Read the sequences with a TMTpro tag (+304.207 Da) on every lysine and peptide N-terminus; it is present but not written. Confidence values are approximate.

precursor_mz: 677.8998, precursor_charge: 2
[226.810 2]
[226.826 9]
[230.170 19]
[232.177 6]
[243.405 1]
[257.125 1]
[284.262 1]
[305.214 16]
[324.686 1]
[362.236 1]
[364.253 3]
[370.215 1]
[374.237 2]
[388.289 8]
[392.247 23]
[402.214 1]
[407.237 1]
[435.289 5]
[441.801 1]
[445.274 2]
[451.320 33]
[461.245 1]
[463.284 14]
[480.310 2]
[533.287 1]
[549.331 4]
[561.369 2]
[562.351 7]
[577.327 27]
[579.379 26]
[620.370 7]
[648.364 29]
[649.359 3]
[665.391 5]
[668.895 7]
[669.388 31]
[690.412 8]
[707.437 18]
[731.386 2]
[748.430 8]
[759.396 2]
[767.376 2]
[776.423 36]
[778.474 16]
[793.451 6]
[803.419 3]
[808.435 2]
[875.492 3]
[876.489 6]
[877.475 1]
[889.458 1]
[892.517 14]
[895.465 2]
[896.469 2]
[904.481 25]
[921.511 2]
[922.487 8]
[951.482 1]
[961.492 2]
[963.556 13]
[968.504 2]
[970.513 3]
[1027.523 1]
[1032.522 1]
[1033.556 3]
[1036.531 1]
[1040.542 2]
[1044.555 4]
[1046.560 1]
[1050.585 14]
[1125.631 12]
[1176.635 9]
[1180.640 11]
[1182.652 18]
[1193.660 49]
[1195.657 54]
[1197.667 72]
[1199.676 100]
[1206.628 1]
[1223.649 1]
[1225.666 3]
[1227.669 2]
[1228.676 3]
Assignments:
451.320	y1 +K
579.379	y2 +Q
707.437	y3 +Q
778.474	y4 +A
892.517	y5 +N
963.556	y6 +A
392.247	b1 +S
463.284	b2 +A
577.327	b3 +N
648.364	b4 +A
776.423	b5 +Q
904.481	b6 +Q
561.369	y2-H2O
562.351	y2-NH3
690.412	y3-NH3
875.492	y5-NH3
445.274	b2-H2O
759.396	b5-NH3
364.253	a1
435.289	a2
549.331	a3
620.370	a4
748.430	a5
876.489	a6
668.895	p-H2O 2+
669.388	p-NH3 2+
257.125	internal QQ
305.214	whole tag
Proposed peptide: SANAQQK (confidence 99%)
Modified residues: only the fixed ones
Elemental formula: C45[13C]14H101N13[15N]4O18
Precursor mass error: -0.8 ppm
Intensity explained: 45%
Bond coverage: 6 of 6
Residues whose order the peaks leave open: none

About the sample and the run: The proteins underwent trypsin digestion. Measured on Orbitrap Fusion Lumos.